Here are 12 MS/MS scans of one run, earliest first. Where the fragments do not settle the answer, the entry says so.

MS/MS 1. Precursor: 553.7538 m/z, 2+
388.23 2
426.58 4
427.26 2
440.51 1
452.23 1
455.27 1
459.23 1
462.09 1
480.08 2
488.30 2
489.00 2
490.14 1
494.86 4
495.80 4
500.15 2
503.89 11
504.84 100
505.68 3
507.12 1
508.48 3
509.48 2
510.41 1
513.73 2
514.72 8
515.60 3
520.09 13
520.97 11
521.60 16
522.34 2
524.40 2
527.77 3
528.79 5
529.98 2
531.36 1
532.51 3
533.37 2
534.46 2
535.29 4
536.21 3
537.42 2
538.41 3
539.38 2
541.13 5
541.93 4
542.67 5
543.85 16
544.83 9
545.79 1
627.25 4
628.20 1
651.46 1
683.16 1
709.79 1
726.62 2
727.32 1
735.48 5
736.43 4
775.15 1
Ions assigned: {"y4": 388.23, "precursor-H3PO4^2": 504.84, "y7": 627.25, "y7 iso1": 628.20}
Suggested sequence: SS(+79.97)PQPAAAAAR (confidence 85%); else S(+79.97)SPQPAAAAAR (confidence 15%)
Theoretical neutral mass: 1105.4917 Da | Source protein: RIKEN cDNA B630019K06 gene (B630019K06Rik, Q7TNS5) | Protein positions: 41-51 | Order not fixed by the main ion series: S1-Q4, P5-A7, A8-R11

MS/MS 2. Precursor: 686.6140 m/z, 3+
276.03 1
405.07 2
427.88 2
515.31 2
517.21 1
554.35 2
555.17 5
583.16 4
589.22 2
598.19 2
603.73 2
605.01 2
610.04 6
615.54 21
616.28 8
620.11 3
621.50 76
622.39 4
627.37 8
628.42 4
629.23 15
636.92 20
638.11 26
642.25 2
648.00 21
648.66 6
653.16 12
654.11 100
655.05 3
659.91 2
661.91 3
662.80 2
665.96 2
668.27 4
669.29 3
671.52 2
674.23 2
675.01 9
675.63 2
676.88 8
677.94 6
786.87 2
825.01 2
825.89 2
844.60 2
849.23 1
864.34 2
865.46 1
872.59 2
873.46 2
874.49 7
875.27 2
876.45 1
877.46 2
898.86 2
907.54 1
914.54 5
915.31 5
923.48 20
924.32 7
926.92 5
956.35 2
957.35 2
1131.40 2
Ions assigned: {"y14^3 or y15-H3PO4^3": 616.28, "b15^3": 638.11, "b6": 642.25, "precursor-H3PO4^3": 654.11, "y11^2": 786.87, "y14-H3PO4^2": 874.49, "y14^2 or y7-H3PO4": 923.48}
Suggested sequence: LVTGDRNNS(+79.97)S(+79.97)C(+57.02)RNYNK (confidence 50%); else LVTGDRNNSS(+79.97)C(+57.02)RNY(+79.97)NK (confidence 35%); else LVTGDRNNS(+79.97)SC(+57.02)RNY(+79.97)NK (confidence 10%)
Source protein: Gap junction alpha-1 protein (Gja1, P23242) | Protein positions: 288-303

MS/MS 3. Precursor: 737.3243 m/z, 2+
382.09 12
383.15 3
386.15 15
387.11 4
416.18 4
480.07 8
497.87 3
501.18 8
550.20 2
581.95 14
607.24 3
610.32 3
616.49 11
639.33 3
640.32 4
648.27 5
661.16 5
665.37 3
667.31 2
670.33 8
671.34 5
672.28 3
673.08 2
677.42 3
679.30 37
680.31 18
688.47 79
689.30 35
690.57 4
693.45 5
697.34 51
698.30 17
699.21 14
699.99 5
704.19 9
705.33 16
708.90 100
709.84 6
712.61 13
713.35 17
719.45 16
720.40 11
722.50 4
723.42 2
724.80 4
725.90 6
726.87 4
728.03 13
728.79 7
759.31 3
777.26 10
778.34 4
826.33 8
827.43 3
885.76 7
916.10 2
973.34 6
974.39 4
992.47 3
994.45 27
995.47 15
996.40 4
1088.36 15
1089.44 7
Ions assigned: {"b5-H3PO4": 382.09, "b5-H3PO4 iso1": 383.15, "y3": 386.15, "y3 iso1": 387.11, "b5": 480.07, "y4": 501.18, "b7-H3PO4": 550.20, "y11^2": 581.95, "y12-H3PO4^2": 616.49, "b7": 648.27, "b8-H3PO4 or y6-H2O": 679.30, "precursor-H3PO4^2": 688.47, "y6": 697.34, "y6 iso1": 698.30, "b8-H2O": 759.31, "b8": 777.26, "b8 iso1": 778.34, "y7": 826.33, "y7 iso1": 827.43, "b10": 973.34, "b10 iso1": 974.39, "y9": 994.45, "y9 iso1": 995.47, "b11": 1088.36, "b11 iso1": 1089.44}
Suggested sequence: SGS(+79.97)PAPAEPVDPNR (confidence 95%)
Theoretical neutral mass: 1472.6297 Da | Source protein: BAI1-associated protein 3 (Baiap3, Q80TT2) | Protein positions: 76-89 | Order not fixed by the main ion series: S1-S3, P4-A5, P6-A7, P9-V10, P12-R14

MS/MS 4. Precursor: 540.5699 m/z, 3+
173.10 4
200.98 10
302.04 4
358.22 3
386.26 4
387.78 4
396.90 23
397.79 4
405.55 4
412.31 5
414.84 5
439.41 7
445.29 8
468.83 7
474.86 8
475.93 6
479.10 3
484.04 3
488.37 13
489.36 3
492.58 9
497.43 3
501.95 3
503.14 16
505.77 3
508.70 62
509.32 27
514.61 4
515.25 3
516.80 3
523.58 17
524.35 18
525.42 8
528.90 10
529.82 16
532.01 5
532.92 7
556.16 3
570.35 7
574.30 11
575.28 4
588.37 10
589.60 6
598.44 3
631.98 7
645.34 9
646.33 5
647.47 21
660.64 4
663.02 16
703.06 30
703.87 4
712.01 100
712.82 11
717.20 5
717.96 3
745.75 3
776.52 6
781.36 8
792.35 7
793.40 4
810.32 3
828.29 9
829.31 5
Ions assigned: {"y4": 358.22, "y8^2": 396.90, "b8^2": 414.84, "b9-H3PO4^2": 439.41, "y5": 445.29, "b10-H3PO4^2": 474.86, "b9^2": 488.37, "b10^2": 523.58, "y6": 574.30, "y6 iso1": 575.28, "b11^2": 588.37, "y7": 645.34, "y7 iso1": 646.33, "y8": 792.35, "y8 iso1": 793.40, "b8": 828.29, "b8 iso1": 829.31}
Suggested sequence: KDSGS(+79.97)SSVFAESPGGK (confidence 30%); else KDS(+79.97)GSSSVFAESPGGK (confidence 25%); else KDSGSS(+79.97)SVFAESPGGK (confidence 25%); else KDSGSSS(+79.97)VFAESPGGK (confidence 15%)
Source protein: SRC kinase signaling inhibitor 1 (Srcin1, Q9QWI6) | Protein positions: 577-592

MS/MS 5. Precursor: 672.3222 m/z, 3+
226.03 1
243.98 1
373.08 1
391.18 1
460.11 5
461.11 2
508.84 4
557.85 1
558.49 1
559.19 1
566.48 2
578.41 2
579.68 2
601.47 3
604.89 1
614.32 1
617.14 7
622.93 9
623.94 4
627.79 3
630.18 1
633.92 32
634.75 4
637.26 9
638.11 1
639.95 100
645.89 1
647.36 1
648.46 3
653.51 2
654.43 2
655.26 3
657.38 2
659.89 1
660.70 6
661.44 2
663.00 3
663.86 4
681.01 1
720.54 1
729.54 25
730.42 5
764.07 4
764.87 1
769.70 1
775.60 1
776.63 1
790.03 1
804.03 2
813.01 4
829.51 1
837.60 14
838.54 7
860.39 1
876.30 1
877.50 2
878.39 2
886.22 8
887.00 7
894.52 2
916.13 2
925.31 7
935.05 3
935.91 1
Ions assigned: {"y9^2": 508.84, "y16^3": 633.92, "b5-H2O": 637.26, "b5-H2O iso1": 638.11, "precursor-H3PO4^3": 639.95, "b5": 655.26, "y13^2 or b13-H3PO4^2": 729.54, "y14-H3PO4^2": 764.07, "y14^2": 813.01, "y15-H3PO4^2": 837.60, "b15^2": 878.39, "y15^2 or b16-H3PO4^2": 886.22, "b16^2": 935.05}
Suggested sequence: DKFS(+79.97)PTQDRPESSTVLK (confidence 98%)
Theoretical neutral mass: 2013.9409 Da | Source protein: Serine/arginine repetitive matrix protein 2 (Srrm2, Q8BTI8) | Protein positions: 1148-1164 | Order not fixed by the main ion series: K2-F3, S4-P5, T6-D8, R9-V15

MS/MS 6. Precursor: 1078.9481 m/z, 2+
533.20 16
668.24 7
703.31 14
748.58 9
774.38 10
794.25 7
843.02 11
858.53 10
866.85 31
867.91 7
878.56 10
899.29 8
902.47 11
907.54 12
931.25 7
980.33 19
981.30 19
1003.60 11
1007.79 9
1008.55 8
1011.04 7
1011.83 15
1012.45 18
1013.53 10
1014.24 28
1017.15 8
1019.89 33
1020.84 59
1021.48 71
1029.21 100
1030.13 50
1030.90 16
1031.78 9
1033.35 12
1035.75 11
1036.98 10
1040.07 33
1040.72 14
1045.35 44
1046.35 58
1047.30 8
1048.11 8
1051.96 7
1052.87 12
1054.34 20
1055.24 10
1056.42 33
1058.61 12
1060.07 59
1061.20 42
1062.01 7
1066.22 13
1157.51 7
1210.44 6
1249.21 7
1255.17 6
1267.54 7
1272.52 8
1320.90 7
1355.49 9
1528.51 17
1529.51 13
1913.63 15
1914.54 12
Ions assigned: {"y5": 533.20, "b7-H2O": 668.24, "y7": 703.31, "y8": 774.38, "y18-H3PO4^2": 794.25, "y18^2": 843.02, "y19-H3PO4^2": 858.53, "y10": 902.47, "y19^2": 907.54, "y21^2 or y11-NH3": 1014.24, "b12-H3PO4": 1157.51, "b12": 1255.17, "y14-H3PO4": 1272.52, "a14": 1355.49, "y16": 1528.51, "b20": 1913.63, "b20 iso1": 1914.54}
Suggested sequence: EDVEGVGTS(+79.97)DGEGAAGLSSDPK (confidence 80%); else EDVEGVGT(+79.97)SDGEGAAGLSSDPK (confidence 15%)
Source protein: Anaphase-promoting complex subunit CDC26 (Cdc26, Q99JP4) | Protein positions: 34-55

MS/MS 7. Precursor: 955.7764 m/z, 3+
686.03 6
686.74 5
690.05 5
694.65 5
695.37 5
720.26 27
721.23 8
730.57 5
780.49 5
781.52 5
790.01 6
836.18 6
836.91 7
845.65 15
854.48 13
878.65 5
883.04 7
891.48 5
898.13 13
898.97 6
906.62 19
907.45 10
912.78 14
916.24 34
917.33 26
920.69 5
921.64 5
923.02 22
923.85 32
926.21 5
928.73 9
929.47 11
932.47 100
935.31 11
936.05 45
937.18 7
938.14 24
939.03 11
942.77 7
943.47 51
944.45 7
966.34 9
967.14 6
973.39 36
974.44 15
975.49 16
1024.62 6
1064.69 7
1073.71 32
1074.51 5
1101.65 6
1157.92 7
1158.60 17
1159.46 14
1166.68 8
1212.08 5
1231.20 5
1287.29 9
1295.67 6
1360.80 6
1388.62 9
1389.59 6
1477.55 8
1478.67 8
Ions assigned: {"y6": 720.26, "y6 iso1": 721.23, "b14^2": 790.01, "b15^2": 854.48, "b16^2": 883.04, "b17-H3PO4^2": 898.13, "y8": 916.24, "b8-NH3": 932.47, "b17-H2O^2": 938.14, "b18-H2O^2": 966.34, "y9": 973.39, "y9 iso1": 974.44, "b20-H3PO4^2": 1024.62, "b20^2": 1073.71, "y10": 1101.65, "y11": 1158.60, "y11 iso1": 1159.46, "b22^2": 1166.68, "y22^2": 1212.08, "b23^2": 1231.20, "y12 or b24-NH3^2": 1287.29, "b24^2": 1295.67, "y13": 1388.62, "y13 iso1": 1389.59, "b13": 1477.55, "b13 iso1": 1478.67}
Suggested sequence: LTVENS(+79.97)PKQETGITEGQGPVGEEEEK (confidence 80%)

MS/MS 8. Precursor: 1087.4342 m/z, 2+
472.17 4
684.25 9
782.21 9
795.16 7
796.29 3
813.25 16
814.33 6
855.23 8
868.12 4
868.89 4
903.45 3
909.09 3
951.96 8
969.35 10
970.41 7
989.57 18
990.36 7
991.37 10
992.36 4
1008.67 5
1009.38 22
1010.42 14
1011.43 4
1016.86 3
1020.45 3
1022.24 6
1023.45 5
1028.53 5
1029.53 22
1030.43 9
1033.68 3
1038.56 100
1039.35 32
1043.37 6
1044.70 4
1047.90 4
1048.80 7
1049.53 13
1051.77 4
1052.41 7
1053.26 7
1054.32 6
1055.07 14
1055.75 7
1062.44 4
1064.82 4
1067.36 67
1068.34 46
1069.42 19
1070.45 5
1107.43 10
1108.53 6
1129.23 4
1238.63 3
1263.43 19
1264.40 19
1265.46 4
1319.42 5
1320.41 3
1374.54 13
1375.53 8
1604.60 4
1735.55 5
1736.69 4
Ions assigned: {"y4": 472.17, "b7-H3PO4": 684.25, "b7": 782.21, "b8-H3PO4": 813.25, "b8-H3PO4 iso1": 814.33, "y7": 855.23, "y16^2": 951.96, "y9-H3PO4": 969.35, "b10-H3PO4": 1009.38, "b10-H3PO4 iso1": 1010.42, "precursor-H3PO4^2": 1038.56, "y18^2": 1051.77, "y9": 1067.36, "y9 iso1": 1068.34, "b10": 1107.43, "b10 iso1": 1108.53, "y11": 1263.43, "y11 iso1": 1264.40, "b12": 1319.42, "b12 iso1": 1320.41, "y12-H2O": 1374.54, "b15-H3PO4": 1604.60, "y15": 1735.55, "y15 iso1": 1736.69}
Suggested sequence: ASLS(+79.97)PMDEPVPDSES(+79.97)PVEK (confidence 80%); else ASLS(+79.97)PMDEPVPDS(+79.97)ESPVEK (confidence 10%); else AS(+79.97)LSPMDEPVPDSES(+79.97)PVEK (confidence 5%)
Source protein: Microtubule-associated protein 1B (Map1b, P14873) | Protein positions: 1370-1388

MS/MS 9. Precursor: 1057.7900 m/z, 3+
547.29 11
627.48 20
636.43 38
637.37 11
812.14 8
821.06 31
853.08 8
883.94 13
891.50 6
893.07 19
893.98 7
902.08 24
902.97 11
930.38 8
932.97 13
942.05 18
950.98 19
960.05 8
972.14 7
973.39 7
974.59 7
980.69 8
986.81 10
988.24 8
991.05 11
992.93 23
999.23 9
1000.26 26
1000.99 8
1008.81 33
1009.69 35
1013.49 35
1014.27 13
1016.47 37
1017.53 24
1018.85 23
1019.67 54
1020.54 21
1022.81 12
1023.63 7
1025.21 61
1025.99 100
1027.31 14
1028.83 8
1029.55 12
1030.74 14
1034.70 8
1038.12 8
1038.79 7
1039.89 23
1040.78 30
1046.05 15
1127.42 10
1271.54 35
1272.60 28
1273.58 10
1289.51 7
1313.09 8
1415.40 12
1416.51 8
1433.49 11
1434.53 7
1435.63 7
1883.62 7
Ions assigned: {"y5": 547.29, "y12^2": 636.43, "y16-H2O^2": 812.14, "y16^2": 821.06, "y18-H3PO4^2": 883.94, "b17-H3PO4^2": 902.08, "b8": 930.38, "y18^2": 932.97, "b17-H2O^2": 942.05, "b17^2": 950.98, "y27^3": 972.14, "y19-H2O^2": 980.69, "y9": 1016.47, "y9 iso1": 1017.53, "b19-H2O^2": 1018.85, "precursor-H3PO4^3": 1025.21, "y20^2": 1038.12, "b21^2": 1127.42, "y12": 1271.54, "y12 iso1": 1272.60, "b11-H2O": 1289.51, "b13-H3PO4": 1433.49, "b13-H3PO4 iso1": 1434.53, "b17-NH3": 1883.62}
Suggested sequence: EESLAREDS(+79.97)PLGS(+79.97)PGSQPGTPDEQPVFGK (confidence 85%)
Theoretical neutral mass: 3170.3482 Da | Source protein: Ermin (Ermn, Q5EBJ4) | Protein positions: 215-243 | Order not fixed by the main ion series: S3-D8, P10-L11, G12-S13, P14-Q17, P18-T20, D22-Q24, P25-K29

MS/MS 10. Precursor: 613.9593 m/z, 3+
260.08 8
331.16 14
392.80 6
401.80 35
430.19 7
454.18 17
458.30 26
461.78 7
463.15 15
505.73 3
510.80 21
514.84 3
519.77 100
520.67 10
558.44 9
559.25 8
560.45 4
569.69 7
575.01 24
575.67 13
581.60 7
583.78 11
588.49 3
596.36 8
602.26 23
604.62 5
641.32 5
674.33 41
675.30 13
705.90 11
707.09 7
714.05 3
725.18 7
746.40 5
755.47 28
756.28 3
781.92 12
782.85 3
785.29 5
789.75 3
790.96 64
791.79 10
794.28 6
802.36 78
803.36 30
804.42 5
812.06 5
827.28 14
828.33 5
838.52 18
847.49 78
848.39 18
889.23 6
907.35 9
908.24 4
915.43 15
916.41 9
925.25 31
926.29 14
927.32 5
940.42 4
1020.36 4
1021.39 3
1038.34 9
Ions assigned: {"y2": 260.08, "y3": 331.16, "y7^2": 401.80, "y4": 430.19, "b8-H2O^2": 454.18, "y8^2": 458.30, "b8^2": 463.15, "b9-H2O^2": 510.80, "y9^2": 514.84, "b9^2": 519.77, "y10^2": 558.44, "y5": 559.25, "b10^2": 583.78, "b11^2": 641.32, "y6": 674.33, "y6 iso1": 675.30, "b12^2": 705.90, "b6": 725.18, "b13-H2O^2": 746.40, "b13^2": 755.47, "b14-H2O^2": 781.92, "y7-NH3": 785.29, "b14^2": 790.96, "b7-H2O": 794.28, "y7": 802.36, "y7 iso1": 803.36, "b7": 812.06, "b8-H3PO4": 827.28, "b8-H3PO4 iso1": 828.33, "b15-H2O^2": 838.52, "b15^2": 847.49, "y8": 915.43, "y8 iso1": 916.41, "b8": 925.25, "b8 iso1": 926.29, "b9-H3PO4": 940.42, "b9-H2O": 1020.36, "b9-H2O iso1": 1021.39, "b9": 1038.34}
Suggested sequence: ETS(+79.97)PETSLIQDEVALK (confidence 90%); else ET(+79.97)SPETSLIQDEVALK (confidence 5%)
Theoretical neutral mass: 1838.8551 Da | Source protein: Microtubule-associated protein 2 (Map2, P20357) | Protein positions: 1159-1174 | Order not fixed by the main ion series: E1-T6

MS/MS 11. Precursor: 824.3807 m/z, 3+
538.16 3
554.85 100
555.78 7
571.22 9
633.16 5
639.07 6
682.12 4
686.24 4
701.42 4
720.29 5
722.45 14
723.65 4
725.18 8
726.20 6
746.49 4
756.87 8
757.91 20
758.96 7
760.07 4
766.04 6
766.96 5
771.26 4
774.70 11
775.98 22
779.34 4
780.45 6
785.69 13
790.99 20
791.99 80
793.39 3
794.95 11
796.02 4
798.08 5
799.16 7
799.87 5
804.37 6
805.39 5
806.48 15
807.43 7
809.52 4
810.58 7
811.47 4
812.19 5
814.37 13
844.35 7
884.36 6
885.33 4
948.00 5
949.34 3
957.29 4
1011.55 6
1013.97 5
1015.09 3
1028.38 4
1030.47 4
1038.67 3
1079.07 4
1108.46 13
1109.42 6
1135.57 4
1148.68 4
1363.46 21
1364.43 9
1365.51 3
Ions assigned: {"y10^2": 554.85, "y5": 571.22, "y6": 686.24, "y13^2": 722.45, "y14^2": 757.91, "b15^2": 779.34, "precursor-H3PO4^3": 791.99, "y15^2": 814.37, "y18^2": 948.00, "b9": 957.29, "b10": 1028.38, "y10": 1108.46, "y10 iso1": 1109.42, "b13": 1363.46, "b13 iso1": 1364.43}
Suggested sequence: SQPPS(+79.97)PGLIAS(+79.97)PAPPDLDPEAVR (confidence 80%); else S(+79.97)QPPSPGLIAS(+79.97)PAPPDLDPEAVR (confidence 20%)
Source protein: Rootletin (Crocc, Q8CJ40) | Protein positions: 1479-1501

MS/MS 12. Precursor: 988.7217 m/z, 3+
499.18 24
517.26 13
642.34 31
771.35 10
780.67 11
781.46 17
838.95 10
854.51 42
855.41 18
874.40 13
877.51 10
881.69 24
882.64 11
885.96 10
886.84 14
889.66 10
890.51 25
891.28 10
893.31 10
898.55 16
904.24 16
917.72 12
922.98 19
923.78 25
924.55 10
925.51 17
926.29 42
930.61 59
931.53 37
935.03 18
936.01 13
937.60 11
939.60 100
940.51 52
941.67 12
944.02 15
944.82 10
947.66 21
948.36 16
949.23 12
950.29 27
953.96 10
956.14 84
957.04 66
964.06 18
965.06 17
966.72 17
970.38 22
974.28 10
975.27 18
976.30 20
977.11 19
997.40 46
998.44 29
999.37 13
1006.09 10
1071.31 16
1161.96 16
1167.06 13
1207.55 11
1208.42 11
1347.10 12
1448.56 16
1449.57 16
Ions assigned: {"y5": 642.34, "y6": 771.35, "y13^2": 780.67, "y14^2": 854.51, "y15^2": 904.24, "y23^3": 930.61, "y16^2": 947.66, "y8": 997.40, "y8 iso1": 998.44, "b9": 1071.31, "b20^2": 1161.96, "y10": 1207.55}
Suggested sequence: SSTC(+57.02)S(+79.97)S(+79.97)GEDSVFSHEPLPEEPC(+57.02)LPR (confidence 10%); else SS(+79.97)TC(+57.02)S(+79.97)SGEDSVFSHEPLPEEPC(+57.02)LPR (confidence 10%); else SS(+79.97)TC(+57.02)SS(+79.97)GEDSVFSHEPLPEEPC(+57.02)LPR (confidence 10%); else S(+79.97)STC(+57.02)S(+79.97)SGEDSVFSHEPLPEEPC(+57.02)LPR (confidence 10%)

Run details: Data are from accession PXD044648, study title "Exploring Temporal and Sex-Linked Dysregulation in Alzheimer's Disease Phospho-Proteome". Species sampled: Mus musculus. Global hippocampal phosphoproteome profiling of the 5XFAD familial Alzheimer's disease mouse model versus wild-type mice across three ages (three, six and nine months) with equal numbers of males and females. These runs belong to the nine-month time point. Recorded for this sample: material: hippocampus; time: 9 months of age; extract: TiO2-enriched phosphopeptides. The proteins were cleaved with trypsin. The instrument in this experiment was LTQ Orbitrap Elite; ions were fragmented by CID. Fragment masses are of low resolution, good to about 0.5 m/z.